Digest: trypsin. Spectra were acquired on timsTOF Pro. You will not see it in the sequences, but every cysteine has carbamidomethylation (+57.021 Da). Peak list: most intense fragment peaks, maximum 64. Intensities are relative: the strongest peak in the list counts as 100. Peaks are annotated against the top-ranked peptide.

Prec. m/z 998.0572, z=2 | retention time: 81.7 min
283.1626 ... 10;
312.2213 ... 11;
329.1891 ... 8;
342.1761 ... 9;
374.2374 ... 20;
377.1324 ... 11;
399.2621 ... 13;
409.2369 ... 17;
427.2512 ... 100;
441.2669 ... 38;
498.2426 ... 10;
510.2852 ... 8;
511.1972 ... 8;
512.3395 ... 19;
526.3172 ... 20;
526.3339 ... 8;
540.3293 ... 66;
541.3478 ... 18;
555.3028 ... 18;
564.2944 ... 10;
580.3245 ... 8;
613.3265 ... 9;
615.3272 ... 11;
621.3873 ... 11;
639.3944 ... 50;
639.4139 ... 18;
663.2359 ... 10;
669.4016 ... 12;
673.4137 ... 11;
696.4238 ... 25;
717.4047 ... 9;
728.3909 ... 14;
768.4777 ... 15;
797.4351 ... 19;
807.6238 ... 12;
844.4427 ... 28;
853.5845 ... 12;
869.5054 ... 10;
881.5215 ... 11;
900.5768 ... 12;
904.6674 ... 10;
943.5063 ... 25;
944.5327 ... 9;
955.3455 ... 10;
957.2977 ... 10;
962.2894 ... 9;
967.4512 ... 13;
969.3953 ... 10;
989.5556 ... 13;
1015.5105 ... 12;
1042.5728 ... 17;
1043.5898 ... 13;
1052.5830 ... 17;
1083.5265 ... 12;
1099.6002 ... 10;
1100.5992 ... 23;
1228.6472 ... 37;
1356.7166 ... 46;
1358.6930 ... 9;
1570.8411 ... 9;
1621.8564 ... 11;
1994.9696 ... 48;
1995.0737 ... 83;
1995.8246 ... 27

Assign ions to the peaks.
m/z 342.1761: internal NGGI
m/z 374.2374: y3
m/z 409.2369: b4-H2O
m/z 427.2512: b4
m/z 441.2669: internal DLVI
m/z 512.3395: a5
m/z 540.3293: b5
m/z 621.3873: b6-H2O
m/z 639.4139: b6
m/z 696.4238: b7
m/z 728.3909: y15 2+
m/z 844.4427: y8
m/z 943.5063: y9
m/z 989.5556: precursor-NH3 2+
m/z 1042.5728: y10
m/z 1052.5830: b11
m/z 1099.6002: y11
m/z 1228.6472: y12
m/z 1356.7166: y14
m/z 1621.8564: b17

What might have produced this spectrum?
VDLVIVGAEGVVENGGIINK
Probability: 99%

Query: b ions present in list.
b4, b5, b6, b7, b11 and b17.

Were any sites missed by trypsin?
The peptide contains none.

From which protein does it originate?
Translation initiation factor eIF2B subunit alpha (EIF2B1, Q0IIF2), residues 190 to 209.